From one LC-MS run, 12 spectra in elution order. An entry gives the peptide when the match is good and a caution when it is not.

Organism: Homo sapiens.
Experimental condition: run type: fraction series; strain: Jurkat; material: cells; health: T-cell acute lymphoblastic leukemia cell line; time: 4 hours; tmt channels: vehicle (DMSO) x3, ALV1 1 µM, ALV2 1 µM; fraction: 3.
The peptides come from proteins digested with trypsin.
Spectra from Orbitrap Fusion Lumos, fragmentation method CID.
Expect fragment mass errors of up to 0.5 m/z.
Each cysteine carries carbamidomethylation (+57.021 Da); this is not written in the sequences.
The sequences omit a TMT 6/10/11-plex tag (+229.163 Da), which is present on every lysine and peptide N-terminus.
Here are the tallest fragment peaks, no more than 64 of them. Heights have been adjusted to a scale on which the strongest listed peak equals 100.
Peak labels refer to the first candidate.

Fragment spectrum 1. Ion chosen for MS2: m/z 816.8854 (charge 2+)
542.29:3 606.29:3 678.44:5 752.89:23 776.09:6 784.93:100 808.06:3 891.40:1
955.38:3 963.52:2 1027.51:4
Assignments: 678.44 is y4, 1027.51 is y7 +SM(ox)D, 606.29 is b3 +M(ox)ND, 955.38 is b6 +SM(ox)D, 808.06 is prec-H2O++
Call: M(ox)NDSM(ox)DTSNK
Conf.: 60%

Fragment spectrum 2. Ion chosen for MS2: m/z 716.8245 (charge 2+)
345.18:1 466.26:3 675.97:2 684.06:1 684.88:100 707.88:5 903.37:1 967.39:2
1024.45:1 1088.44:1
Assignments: 466.26 is y4, 1088.44 is y9, 345.18 is b1 +D, 967.39 is b6, 1024.45 is b7 +G, 707.88 is prec-H2O++
Call: DQM(ox)SMEGFSR
Conf.: 45%
Could also be: DQMSM(ox)EGFSR 40%
These differ only in where the modification sits.

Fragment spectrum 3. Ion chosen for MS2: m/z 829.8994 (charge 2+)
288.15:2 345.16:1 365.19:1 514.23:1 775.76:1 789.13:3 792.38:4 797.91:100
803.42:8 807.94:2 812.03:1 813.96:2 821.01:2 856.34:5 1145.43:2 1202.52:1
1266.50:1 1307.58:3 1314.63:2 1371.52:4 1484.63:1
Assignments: 288.15 is y2 +LR, 514.23 is y4 +PE, 803.42 is y7 +TTS, 1266.50 is y11, 856.34 is b5, 1145.43 is b8 +TTS, 1371.52 is b10 +PE, 1484.63 is b11 +L, 365.19 is a1, 821.01 is prec-H2O++
Call: YM(ox)NSDTTSPELR
Conf.: 90%

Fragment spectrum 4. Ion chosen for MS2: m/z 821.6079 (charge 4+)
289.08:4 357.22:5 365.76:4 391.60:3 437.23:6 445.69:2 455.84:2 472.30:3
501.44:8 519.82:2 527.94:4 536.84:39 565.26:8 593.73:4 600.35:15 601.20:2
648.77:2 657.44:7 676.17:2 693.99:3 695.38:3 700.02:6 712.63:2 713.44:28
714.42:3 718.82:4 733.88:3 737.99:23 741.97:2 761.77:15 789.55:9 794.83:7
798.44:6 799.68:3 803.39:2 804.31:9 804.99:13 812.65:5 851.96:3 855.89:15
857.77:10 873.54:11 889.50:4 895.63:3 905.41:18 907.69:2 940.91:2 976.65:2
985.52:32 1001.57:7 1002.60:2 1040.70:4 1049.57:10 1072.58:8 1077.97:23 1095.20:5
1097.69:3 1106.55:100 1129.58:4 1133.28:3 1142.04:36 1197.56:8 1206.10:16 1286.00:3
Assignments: 733.88 is y12++, 855.89 is y14++ +DE, 905.41 is y15++ +V, 985.52 is y16++ +C, 1049.57 is y17++ +Q, 1077.97 is y18++ +G, 1106.55 is y19++ +G, 1142.04 is y20++ +A, 761.77 is y20+++, 1206.10 is y21++ +Q, 804.31 is y21+++, 1286.00 is y22++ +C, 857.77 is y22+++, 472.30 is b2 +LE, 600.35 is b3 +Q, 713.44 is b4 +L, 873.54 is b5 +C, 1001.57 is b6 +Q, 501.44 is b6++, 1072.58 is b7 +A, 536.84 is b7++, 1129.58 is b8 +G, 789.55 is y13-H2O++, 737.99 is y19+++ or b11++, 714.42 is b4 M+1, 1002.60 is b6 M+1
Call: LEQLCQAGGQCVDEDSSHYCVCPEGR
Conf.: 99%

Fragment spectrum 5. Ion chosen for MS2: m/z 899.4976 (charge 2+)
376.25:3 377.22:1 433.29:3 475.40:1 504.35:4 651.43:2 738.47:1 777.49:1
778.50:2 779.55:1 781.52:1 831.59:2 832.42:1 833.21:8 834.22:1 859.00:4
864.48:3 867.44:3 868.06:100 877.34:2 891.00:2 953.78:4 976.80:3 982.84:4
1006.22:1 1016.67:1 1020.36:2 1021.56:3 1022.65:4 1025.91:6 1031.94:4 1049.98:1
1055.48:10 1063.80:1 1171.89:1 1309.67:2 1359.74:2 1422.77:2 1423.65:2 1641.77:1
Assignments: 376.25 is y1 +K, 475.40 is y2 +V, 778.50 is y5 +GFV, 1021.56 is y8 +GGE, 1422.77 is b12, 1423.65 is b12 M+1
Call: M(ox)LGTEGGEGFVVK
Conf.: 90%

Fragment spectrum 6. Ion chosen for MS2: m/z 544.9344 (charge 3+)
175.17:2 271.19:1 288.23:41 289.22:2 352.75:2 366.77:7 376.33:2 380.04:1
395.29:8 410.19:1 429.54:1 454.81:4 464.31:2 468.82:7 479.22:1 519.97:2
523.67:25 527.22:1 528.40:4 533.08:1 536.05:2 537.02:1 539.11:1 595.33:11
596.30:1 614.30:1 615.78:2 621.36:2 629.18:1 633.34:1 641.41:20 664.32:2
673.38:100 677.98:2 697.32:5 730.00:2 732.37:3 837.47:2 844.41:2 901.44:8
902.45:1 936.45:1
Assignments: 288.23 is y2 +IR, 697.32 is y5 +FM(ox)D, 844.41 is y6 +F, 901.44 is y7 +G, 519.97 is y8++ +H, 595.33 is b3 +AYM, 732.37 is b4 +H, 366.77 is b4++, 395.29 is b5++ +G, 936.45 is b6 +F, 468.82 is b6++, 615.78 is b8++ +FM(ox), 673.38 is b9++ +D, 664.32 is b9-H2O++, 596.30 is b3 M+1, 902.45 is y7 M+1
Call: AYMHGFFM(ox)DIR
Conf.: 99%

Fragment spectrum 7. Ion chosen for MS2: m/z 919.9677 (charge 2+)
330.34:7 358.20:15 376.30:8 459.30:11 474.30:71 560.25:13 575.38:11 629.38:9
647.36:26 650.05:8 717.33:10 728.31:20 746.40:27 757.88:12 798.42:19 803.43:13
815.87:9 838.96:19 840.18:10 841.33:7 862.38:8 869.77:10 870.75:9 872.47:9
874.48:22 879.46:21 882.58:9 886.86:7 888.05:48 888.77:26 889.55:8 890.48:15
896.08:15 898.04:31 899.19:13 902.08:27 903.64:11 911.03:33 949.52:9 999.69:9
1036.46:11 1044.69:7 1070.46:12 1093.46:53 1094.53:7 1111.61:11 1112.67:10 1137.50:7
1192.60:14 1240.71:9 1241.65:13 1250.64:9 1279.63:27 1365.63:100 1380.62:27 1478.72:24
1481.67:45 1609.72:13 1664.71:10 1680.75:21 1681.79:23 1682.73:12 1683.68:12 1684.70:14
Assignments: 474.30 is y3 +LWR, 862.38 is y6 +CLD, 949.52 is y7 +S, 1036.46 is y8 +S, 1093.46 is y9 +G, 1192.60 is y10 +V, 1279.63 is y11 +S, 1380.62 is y12 +T, 1481.67 is y13 +T, 358.20 is b1 +Q, 459.30 is b2 +T, 560.25 is b3 +T, 647.36 is b4 +S, 746.40 is b5 +V, 803.43 is b6 +G, 890.48 is b7 +S, 1137.50 is b9 +SC, 1250.64 is b10 +L, 1365.63 is b11 +D, 1478.72 is b12 +L, 1664.71 is b13 +W, 629.38 is b4-H2O, 728.31 is b5-H2O, 872.47 is b7-H2O, 330.34 is a1, 911.03 is prec-H2O++, 1094.53 is y9 M+1
Call: QTTSVGSSCLDLWR
Conf.: 99%

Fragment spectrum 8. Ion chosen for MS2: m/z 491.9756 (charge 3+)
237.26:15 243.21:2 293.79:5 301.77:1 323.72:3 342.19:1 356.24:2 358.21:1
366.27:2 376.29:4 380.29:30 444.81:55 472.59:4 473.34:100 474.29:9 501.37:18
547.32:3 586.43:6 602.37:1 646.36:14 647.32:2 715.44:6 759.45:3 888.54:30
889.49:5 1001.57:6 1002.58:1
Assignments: 376.29 is y1 +K, 473.34 is y2 +P, 237.26 is y2++, 586.43 is y3 +L, 293.79 is y3++, 715.44 is y4 +E, 547.32 is b3 +GLM(ox), 646.36 is b4 +V, 323.72 is b4++, 759.45 is b5 +L, 380.29 is b5++, 888.54 is b6 +E, 444.81 is b6++, 1001.57 is b7 +L, 501.37 is b7++, 474.29 is y2 M+1, 647.32 is b4 M+1, 889.49 is b6 M+1, 1002.58 is b7 M+1
Call: GLM(ox)VLELPK
Conf.: 99%

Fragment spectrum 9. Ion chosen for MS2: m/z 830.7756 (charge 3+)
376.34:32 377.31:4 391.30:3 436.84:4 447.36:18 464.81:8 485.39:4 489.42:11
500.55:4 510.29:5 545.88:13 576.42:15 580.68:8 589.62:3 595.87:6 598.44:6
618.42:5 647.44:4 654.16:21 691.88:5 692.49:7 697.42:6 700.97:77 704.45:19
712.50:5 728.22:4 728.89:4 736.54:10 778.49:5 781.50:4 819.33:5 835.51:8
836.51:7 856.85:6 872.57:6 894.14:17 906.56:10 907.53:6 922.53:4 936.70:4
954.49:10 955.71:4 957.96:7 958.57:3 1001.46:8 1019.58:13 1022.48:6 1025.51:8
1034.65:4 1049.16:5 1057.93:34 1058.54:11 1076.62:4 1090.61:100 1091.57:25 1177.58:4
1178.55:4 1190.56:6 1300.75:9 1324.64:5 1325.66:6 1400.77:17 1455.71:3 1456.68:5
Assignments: 376.34 is y1 +K, 447.36 is y2 +A, 576.42 is y3 +E, 647.44 is y4 +A, 704.45 is y5 +G, 1076.62 is y8 +DQE, 1190.56 is y9 +N, 595.87 is y9++, 1400.77 is y11 +PI, 700.97 is y11++, 736.54 is y12++ +A, 485.39 is b3 +ALA, 598.44 is b4 +L, 712.50 is b5 +N, 872.57 is b6 +C, 1019.58 is b7 +F, 1090.61 is b8 +A, 545.88 is b8++, 1300.75 is b10 +PI, 894.14 is b14++, 922.53 is b15++ +G, 957.96 is b16++ +A, 1022.48 is b17++ +E, 1057.93 is b18++ +A, 1049.16 is b18-H2O++, 377.31 is y1 M+1, 1091.57 is b8 M+1
Call: ALALNCFAPINDQEGAEAK
Conf.: 99%

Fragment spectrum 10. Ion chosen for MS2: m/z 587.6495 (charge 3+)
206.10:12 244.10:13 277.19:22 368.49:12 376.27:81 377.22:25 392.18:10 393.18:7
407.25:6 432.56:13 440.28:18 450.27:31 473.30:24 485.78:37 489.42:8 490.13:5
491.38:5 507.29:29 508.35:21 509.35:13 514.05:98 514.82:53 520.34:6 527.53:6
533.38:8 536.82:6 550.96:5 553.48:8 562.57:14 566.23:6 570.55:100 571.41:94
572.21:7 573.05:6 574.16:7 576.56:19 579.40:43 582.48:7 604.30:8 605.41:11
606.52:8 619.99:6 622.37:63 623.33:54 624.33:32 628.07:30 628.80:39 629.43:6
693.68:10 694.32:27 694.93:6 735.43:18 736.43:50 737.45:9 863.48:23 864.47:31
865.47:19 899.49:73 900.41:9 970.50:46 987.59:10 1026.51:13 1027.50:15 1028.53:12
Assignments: 376.27 is y1 +K, 507.29 is y2 +M, 863.48 is b5, 432.56 is b5++, 628.07 is b8++ +YLD, 693.68 is b9++ +M, 489.42 is y2-H2O, 368.49 is y4++ or b4++, 514.05 is y6++ or b6++, 570.55 is y7++ or b7++, 605.41 is y3-NH3 or b3-NH3, 622.37 is y3 or b3, 735.43 is y4 or b4, 1026.51 is b6 or y6, 377.22 is y1 M+1
Call: NDYLQYLDMK
Conf.: 99%

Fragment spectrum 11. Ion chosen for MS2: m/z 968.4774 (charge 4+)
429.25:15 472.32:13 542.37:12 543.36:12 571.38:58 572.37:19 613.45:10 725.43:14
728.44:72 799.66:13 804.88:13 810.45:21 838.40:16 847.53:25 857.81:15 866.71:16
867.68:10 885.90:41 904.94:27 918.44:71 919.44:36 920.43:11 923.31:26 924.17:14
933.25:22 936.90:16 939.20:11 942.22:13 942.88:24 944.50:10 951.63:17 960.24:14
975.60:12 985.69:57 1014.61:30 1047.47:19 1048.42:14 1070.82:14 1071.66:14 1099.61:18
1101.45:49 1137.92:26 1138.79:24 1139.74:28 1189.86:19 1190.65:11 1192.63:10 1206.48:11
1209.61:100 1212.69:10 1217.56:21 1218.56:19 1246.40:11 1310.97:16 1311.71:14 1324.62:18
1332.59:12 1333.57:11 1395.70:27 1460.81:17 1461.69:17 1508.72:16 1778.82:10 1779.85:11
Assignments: 918.44 is y7, 1047.47 is y8 +E, 1217.56 is y10 +GL, 1332.59 is y11 +D, 799.66 is y13++ +HQ, 985.69 is y16++ +SWV, 1070.82 is y18++ +LG, 1189.86 is y20++ +TH, 1246.40 is y21++ +L, 1310.97 is y22++ +E, 472.32 is b2 +QN, 571.38 is b3 +V, 866.71 is b14++, 923.31 is b15++ +L, 1137.92 is b19++, 1206.48 is b20++ +H, 885.90 is b22+++ +QD, 951.63 is b6 or b16++, 1460.81 is y12 or y26++, 572.37 is b3 M+1, 919.44 is y7 M+1, 1048.42 is y8 M+1, 1218.56 is y10 M+1, 1333.57 is y11 M+1
Call: QNVPPWGSGVELTHLGSWVHQDGLEPCQEQTR
Conf.: 99%

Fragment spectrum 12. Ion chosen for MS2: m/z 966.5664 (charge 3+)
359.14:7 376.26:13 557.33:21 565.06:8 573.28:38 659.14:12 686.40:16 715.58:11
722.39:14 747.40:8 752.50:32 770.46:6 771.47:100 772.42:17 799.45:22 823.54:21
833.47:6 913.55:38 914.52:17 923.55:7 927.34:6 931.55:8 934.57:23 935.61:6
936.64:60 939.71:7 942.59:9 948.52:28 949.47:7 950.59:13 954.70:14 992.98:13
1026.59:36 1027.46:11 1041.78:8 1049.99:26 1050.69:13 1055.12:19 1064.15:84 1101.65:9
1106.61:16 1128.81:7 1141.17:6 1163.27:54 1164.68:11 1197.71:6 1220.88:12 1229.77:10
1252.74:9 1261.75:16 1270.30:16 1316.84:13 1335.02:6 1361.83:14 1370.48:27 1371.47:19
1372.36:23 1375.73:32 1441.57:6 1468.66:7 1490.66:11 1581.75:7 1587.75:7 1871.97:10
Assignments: 376.26 is y1 +K, 771.47 is y5, 1128.81 is y6 +K, 565.06 is y6++, 1229.77 is y7 +T, 1316.84 is y8 +S, 659.14 is y8++, 715.58 is y9++ +L, 823.54 is y11++ +SE, 1871.97 is y13 +PE, 936.64 is y13++, 992.98 is y14++ +L, 1049.99 is y15++ +N, 1163.27 is y17++ +IL, 1220.88 is y18++ +D, 1270.30 is y19++ +V, 359.14 is b1 +E, 573.28 is b3 +VD, 686.40 is b4 +I, 799.45 is b5 +L, 913.55 is b6 +N, 1026.59 is b7 +L, 1468.66 is b11, 1581.75 is b12 +L, 1064.15 is b15++ +STK, 1141.17 is b17++ +PG, 1197.71 is b18++ +L, 1055.12 is b15-H2O++, 1106.61 is y16++ or b8-NH3, 1252.74 is b9 or b19-H2O++, 772.42 is y5 M+1, 914.52 is b6 M+1, 1027.46 is b7 M+1
Call: EVDILNLPESELSTKPGLQK
Conf.: 99%